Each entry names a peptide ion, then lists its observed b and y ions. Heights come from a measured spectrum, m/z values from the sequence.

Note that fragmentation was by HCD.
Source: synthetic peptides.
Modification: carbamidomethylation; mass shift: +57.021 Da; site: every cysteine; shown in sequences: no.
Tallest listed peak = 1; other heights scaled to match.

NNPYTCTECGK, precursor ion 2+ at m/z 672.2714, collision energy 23
mz[147.113]=0.01 (y1)
mz[204.134]=0.03 (y2)
mz[229.093]=0.44 (b2)
mz[326.146]=0.04 (b3)
mz[364.165]=0.05 (y3)
mz[428.170]=0.01 (y7++)
mz[489.209]=0.03 (b4)
mz[493.208]=0.03 (y4)
mz[509.702]=0.01 (y8++)
mz[558.228]=1.00 (y9++)
mz[590.257]=0.03 (b5)
mz[594.255]=0.05 (y5)
mz[615.250]=0.09 (y10++)
mz[750.288]=0.01 (b6)
mz[754.286]=0.11 (y6)
mz[851.335]=0.01 (b7)
mz[855.333]=0.16 (y7)
mz[980.378]=0.01 (b8)
mz[1018.397]=0.06 (y8)
mz[1115.450]=0.66 (y9)
mz[1140.408]=0.01 (b9)
mz[1197.430]=0.01 (b10)

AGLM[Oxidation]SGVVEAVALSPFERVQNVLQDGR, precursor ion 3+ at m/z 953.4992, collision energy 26
mz[175.119]=0.03 (y1)
mz[232.140]=0.20 (y2)
mz[242.150]=0.27 (b3)
mz[389.185]=0.35 (b4)
mz[476.217]=0.09 (b5)
mz[533.239]=0.10 (b6)
mz[592.828]=0.04 (y10++)
mz[632.307]=0.27 (b7)
mz[730.884]=0.02 (y12++)
mz[731.376]=0.18 (b8)
mz[779.410]=0.24 (y13++)
mz[801.421]=0.03 (y7)
mz[822.926]=0.36 (y14++)
mz[860.418]=0.07 (b9)
mz[879.468]=0.21 (y15++)
mz[914.987]=0.57 (y16++)
mz[915.975]=0.19 (b18++)
mz[929.480]=0.03 (y8)
mz[931.455]=0.11 (b10)
mz[964.521]=0.34 (y17++)
mz[965.509]=0.12 (b19++)
mz[1000.040]=0.45 (y18++)
mz[1030.524]=0.08 (b11)
mz[1064.561]=0.80 (y19++)
mz[1101.561]=0.06 (b12)
mz[1114.095]=1.00 (y20++)
mz[1163.629]=0.21 (y21++)
mz[1192.140]=0.43 (y22++)
mz[1192.636]=0.64 (b23++)
mz[1214.645]=0.06 (b13)
mz[1235.656]=0.59 (y23++)
mz[1309.174]=0.13 (y24++)
mz[1365.716]=0.05 (y25++)

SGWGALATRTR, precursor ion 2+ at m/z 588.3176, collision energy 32
mz[145.061]=0.06 (b2)
mz[175.119]=0.93 (y1)
mz[276.167]=0.21 (y2)
mz[302.680]=0.03 (y5++)
mz[331.140]=0.27 (b3)
mz[359.222]=0.09 (y6++)
mz[388.162]=0.41 (b4)
mz[394.741]=0.12 (y7++)
mz[423.251]=0.29 (y8++)
mz[432.268]=0.06 (y3)
mz[459.199]=0.41 (b5)
mz[516.291]=1.00 (y9++)
mz[533.315]=0.10 (y4)
mz[544.802]=0.35 (y10++)
mz[572.283]=0.12 (b6)
mz[604.353]=0.35 (y5)
mz[643.320]=0.11 (b7)
mz[717.437]=0.30 (y6)
mz[788.474]=0.12 (y7)
mz[845.495]=0.45 (y8)
mz[1001.516]=0.17 (b10)

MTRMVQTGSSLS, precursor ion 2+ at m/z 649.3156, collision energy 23
mz[106.050]=0.20 (y1)
mz[219.134]=0.81 (y2)
mz[306.166]=0.29 (y3)
mz[450.219]=0.23 (y5)
mz[453.220]=0.24 (b8++)
mz[496.736]=0.39 (b9++)
mz[520.237]=0.14 (b4)
mz[540.252]=0.81 (b10++)
mz[619.305]=0.66 (b5)
mz[679.326]=1.00 (y7)
mz[747.364]=0.71 (b6)
mz[848.412]=0.34 (b7)
mz[905.433]=0.21 (b8)
mz[909.435]=0.29 (y9)
mz[992.465]=0.39 (b9)
mz[1065.536]=0.43 (y10)
mz[1079.497]=0.87 (b10)

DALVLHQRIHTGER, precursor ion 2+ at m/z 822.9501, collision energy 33
mz[175.119]=0.27 (y1)
mz[187.071]=0.06 (b2)
mz[300.155]=0.21 (b3)
mz[399.224]=0.16 (b4)
mz[462.231]=0.05 (y4)
mz[512.308]=0.04 (b5)
mz[567.300]=0.07 (y9++)
mz[599.290]=0.08 (y5)
mz[623.842]=0.06 (y10++)
mz[642.862]=0.04 (b11++)
mz[649.367]=0.06 (b6)
mz[712.374]=0.07 (y6)
mz[729.918]=0.05 (y12++)
mz[735.894]=0.09 (b13++)
mz[765.437]=1.00 (y13++)
mz[933.526]=0.08 (b8)
mz[1046.611]=0.05 (b9)
mz[1183.669]=0.06 (b10)
mz[1470.781]=0.18 (b13)

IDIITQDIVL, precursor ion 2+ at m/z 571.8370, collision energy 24
mz[132.102]=0.64 (y1)
mz[229.118]=0.16 (b2)
mz[231.170]=0.67 (y2)
mz[342.202]=0.38 (b3)
mz[344.254]=0.04 (y3)
mz[455.286]=0.24 (b4)
mz[556.334]=0.10 (b5)
mz[587.340]=0.05 (y5)
mz[684.393]=0.14 (b6)
mz[688.388]=0.13 (y6)
mz[799.420]=1.00 (b7)
mz[912.504]=0.69 (b8)
mz[1011.572]=0.22 (b9)

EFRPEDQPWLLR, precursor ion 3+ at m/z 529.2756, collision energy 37
mz[175.119]=0.40 (y1)
mz[201.147]=0.01 (y3++)
mz[277.118]=0.01 (b2)
mz[288.203]=0.28 (y2)
mz[342.713]=0.27 (y5++)
mz[401.287]=0.68 (y3)
mz[433.219]=0.11 (b3)
mz[451.704]=0.01 (b7++)
mz[500.230]=0.01 (b8++)
mz[530.272]=0.03 (b4)
mz[587.366]=0.78 (y4)
mz[655.354]=0.03 (y10++)
mz[659.315]=0.06 (b5)
mz[684.419]=1.00 (y5)
mz[728.888]=0.02 (y11++)
mz[774.342]=0.61 (b6)
mz[812.478]=0.02 (y6)
mz[902.400]=0.20 (b7)
mz[927.505]=0.01 (y7)
mz[1056.547]=0.01 (y8)
mz[1153.600]=0.01 (y9)
mz[1185.532]=0.01 (b9)

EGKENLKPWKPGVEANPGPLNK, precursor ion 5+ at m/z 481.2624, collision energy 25
mz[131.081]=0.01 (y2++)
mz[147.113]=0.04 (y1)
mz[236.150]=0.19 (y4++)
mz[261.156]=0.15 (y2)
mz[313.187]=0.47 (y6++)
mz[374.240]=0.07 (y3)
mz[400.219]=0.04 (b7++)
mz[455.582]=0.01 (b12+++)
mz[471.293]=1.00 (y4)
mz[528.314]=0.20 (y5)
mz[531.619]=0.03 (b14+++)
mz[535.291]=0.02 (y15+++)
mz[541.785]=0.01 (b9++)
mz[555.298]=0.18 (b15+++)
mz[593.313]=0.74 (b16+++)
mz[625.367]=0.11 (y6)
mz[644.671]=0.02 (b18+++)
mz[671.336]=0.03 (b6)
mz[799.431]=0.02 (b7)
mz[802.433]=0.01 (y15++)
mz[832.444]=0.03 (b15++)
mz[889.465]=0.01 (b16++)

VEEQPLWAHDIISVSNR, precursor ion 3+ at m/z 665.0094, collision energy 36
mz[159.092]=0.34 (W immonium)
mz[175.119]=0.18 (y1)
mz[229.118]=1.00 (b2)
mz[289.162]=0.08 (y2)
mz[358.161]=0.19 (b3)
mz[376.194]=0.24 (y3)
mz[475.262]=0.13 (y4)
mz[486.219]=0.04 (b4)
mz[520.778]=0.37 (y9++)
mz[556.296]=0.12 (y10++)
mz[562.294]=0.54 (y5)
mz[649.336]=0.33 (y11++)
mz[675.378]=0.54 (y6)
mz[705.878]=0.10 (y12++)
mz[754.404]=0.56 (y13++)
mz[788.462]=0.55 (y7)
mz[809.417]=0.13 (b14++)
mz[903.489]=0.73 (y8)
mz[1040.548]=0.77 (y9)
mz[1090.532]=0.03 (b9)
mz[1111.585]=0.68 (y10)
mz[1297.665]=0.34 (y11)
mz[1410.749]=0.07 (y12)
mz[1507.802]=0.10 (y13)

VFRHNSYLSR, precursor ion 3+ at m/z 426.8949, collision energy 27
mz[175.119]=0.08 (y1)
mz[188.121]=0.01 (y3++)
mz[247.144]=0.02 (b2)
mz[262.151]=0.15 (y2)
mz[269.653]=0.01 (y4++)
mz[270.656]=0.07 (b4++)
mz[313.169]=0.01 (y5++)
mz[327.677]=0.19 (b5++)
mz[370.190]=0.01 (y6++)
mz[371.193]=0.28 (b6++)
mz[375.235]=0.41 (y3)
mz[403.245]=0.07 (b3)
mz[438.720]=0.13 (y7++)
mz[452.725]=0.04 (b7++)
mz[509.267]=0.02 (b8++)
mz[516.770]=0.31 (y8++)
mz[538.298]=0.30 (y4)
mz[540.304]=0.18 (b4)
mz[552.783]=0.01 (b9++)
mz[590.305]=1.00 (y9++)
mz[625.330]=0.20 (y5)
mz[654.347]=0.04 (b5)
mz[739.373]=0.06 (y6)
mz[741.379]=0.03 (b6)
mz[876.432]=0.02 (y7)
mz[904.442]=0.01 (b7)

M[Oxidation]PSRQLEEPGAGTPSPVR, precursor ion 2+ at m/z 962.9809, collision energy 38
mz[175.119]=0.57 (y1)
mz[371.240]=0.18 (y3)
mz[555.325]=0.33 (y5)
mz[713.394]=0.20 (y7)
mz[889.463]=0.48 (y17++)
mz[938.505]=1.00 (y10)
mz[1067.548]=0.35 (y11)
mz[1196.591]=0.36 (y12)
mz[1309.675]=0.25 (y13)
mz[1437.733]=0.23 (y14)

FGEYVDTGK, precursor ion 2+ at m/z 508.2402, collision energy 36
mz[147.113]=0.15 (y1)
mz[204.134]=0.38 (y2)
mz[205.097]=0.69 (b2)
mz[305.182]=1.00 (y3)
mz[334.140]=0.21 (b3)
mz[420.209]=0.84 (y4)
mz[497.203]=0.01 (b4)
mz[519.277]=0.47 (y5)
mz[682.341]=0.52 (y6)
mz[811.383]=0.22 (y7)
mz[868.405]=0.62 (y8)

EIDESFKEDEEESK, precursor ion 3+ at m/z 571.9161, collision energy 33
mz[147.113]=0.26 (y1)
mz[234.145]=0.35 (y2)
mz[243.134]=0.04 (b2)
mz[363.187]=0.12 (y3)
mz[492.230]=0.17 (y4)
mz[497.222]=0.27 (y8++)
mz[570.756]=0.22 (y9++)
mz[614.272]=0.60 (y10++)
mz[621.273]=0.16 (y5)
mz[678.794]=0.26 (y11++)
mz[736.300]=1.00 (y6)
mz[736.307]=1.00 (y12++)
mz[865.342]=0.34 (y7)
mz[993.437]=0.17 (y8)
mz[1227.538]=0.04 (y10)

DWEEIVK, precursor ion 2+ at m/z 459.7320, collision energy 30
mz[147.113]=0.18 (y1)
mz[246.181]=0.22 (y2)
mz[302.114]=0.21 (b2)
mz[359.265]=0.08 (y3)
mz[402.219]=0.03 (y6++)
mz[431.156]=0.04 (b3)
mz[488.308]=0.18 (y4)
mz[560.199]=0.05 (b4)
mz[617.350]=1.00 (y5)
mz[673.283]=0.01 (b5)
mz[803.430]=0.02 (y6)